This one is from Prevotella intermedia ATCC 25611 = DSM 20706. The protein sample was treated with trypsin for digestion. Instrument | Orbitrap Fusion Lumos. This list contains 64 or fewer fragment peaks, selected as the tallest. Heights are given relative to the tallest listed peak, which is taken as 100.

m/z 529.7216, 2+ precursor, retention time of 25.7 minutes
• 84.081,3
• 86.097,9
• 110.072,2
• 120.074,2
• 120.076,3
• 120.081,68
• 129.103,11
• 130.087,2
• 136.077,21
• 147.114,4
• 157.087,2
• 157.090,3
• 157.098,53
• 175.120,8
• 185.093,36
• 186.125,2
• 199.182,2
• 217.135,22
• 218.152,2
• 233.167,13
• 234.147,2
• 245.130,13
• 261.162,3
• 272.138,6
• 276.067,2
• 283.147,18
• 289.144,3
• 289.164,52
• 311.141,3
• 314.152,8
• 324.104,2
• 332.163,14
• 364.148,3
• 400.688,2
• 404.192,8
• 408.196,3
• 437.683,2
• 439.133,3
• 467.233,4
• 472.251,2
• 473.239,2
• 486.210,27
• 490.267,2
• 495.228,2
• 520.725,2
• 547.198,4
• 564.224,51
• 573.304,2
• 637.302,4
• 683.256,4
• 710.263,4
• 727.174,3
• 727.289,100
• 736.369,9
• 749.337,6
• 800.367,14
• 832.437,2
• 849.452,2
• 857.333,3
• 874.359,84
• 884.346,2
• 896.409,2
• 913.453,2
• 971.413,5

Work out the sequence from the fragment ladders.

The 2+ precursor ion, m/z 529.7216, has neutral mass 1057.429 Da.

The y ladder begins at 19.018 (water plus a proton) and is read from the C-terminus:
y1 175.120: +156.102 = R
y2 289.164: +114.044 = N
y3 404.192: +115.028 = D
y4 564.224: +160.032 = C(+57.02)
y5 727.289: +163.065 = Y
y6 874.359: +147.070 = F
y7 971.413: +97.054 = P
Final y -> MH+: 87.02 = S

b series (read from the N-terminus; start 1.007, a proton):
b2 185.093: +184.086 = possibly P + S (order not shown)
b3 332.163: +147.070 = F
b4 495.228: +163.065 = Y

For the matched peptide, SPFYC(+57.02)DNR, the calculated mass is 1057.429 Da.

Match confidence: confident, 99%
Fragment ions:
y5	727.289
y6	874.359
imm(F)	120.081
a2	157.098
y2	289.164
y4	564.224
b2	185.093
y7(2+)	486.210
internal PF-CO	217.135
imm(Y)	136.077
internal FY-CO	283.147
b3	332.163
internal PF	245.130
y3	404.192
y1	175.120
b3-H2O	314.152
y2-NH3	272.138
y7	971.413
y4-NH3	547.198
y5-NH3	710.263
a4	467.233
internal PFYC(+57.02)D	683.256
internal FY	311.141
y5(2+)	364.148
y6-NH3	857.333
internal YC(+57.02)D	439.133
internal PFY	408.196
b4	495.228
internal C(+57.02)D	276.067
internal YC(+57.02)	324.104
prec-H2O(2+)	520.725
y6(2+)	437.683